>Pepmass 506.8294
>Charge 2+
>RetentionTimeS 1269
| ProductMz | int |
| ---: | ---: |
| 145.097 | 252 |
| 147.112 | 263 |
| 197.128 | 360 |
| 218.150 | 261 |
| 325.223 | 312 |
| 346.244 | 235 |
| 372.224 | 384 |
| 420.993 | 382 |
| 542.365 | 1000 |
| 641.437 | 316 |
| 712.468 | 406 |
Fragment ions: 147.112 = y1 +K, 218.150 = y2 +A, 346.244 = y3 +K, 542.365 = y5 +PV, 641.437 = y6 +V, 712.468 = y7 +A, 372.224 = b4, 145.097 = a2, 197.128 = VP internal, 325.223 = PVK internal
Potential peptides: {"TAKAVPVKAK": "99%"}
Calculated mass: 1011.6441 Da
Error: +0.2 ppm
Intensity explained: 91%
Cleavages seen: 6 of 9
Source protein: Nucleolin (NCL, F6X3K0)
Organism: Equus caballus
Stretches of unproven order: T1-K3, P6-V7

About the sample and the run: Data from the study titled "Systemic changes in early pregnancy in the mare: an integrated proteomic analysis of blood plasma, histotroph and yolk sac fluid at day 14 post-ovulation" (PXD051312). The sample under study is from Equus caballus. The proteins had been digested by trypsin. Peptides were fragmented with HCD.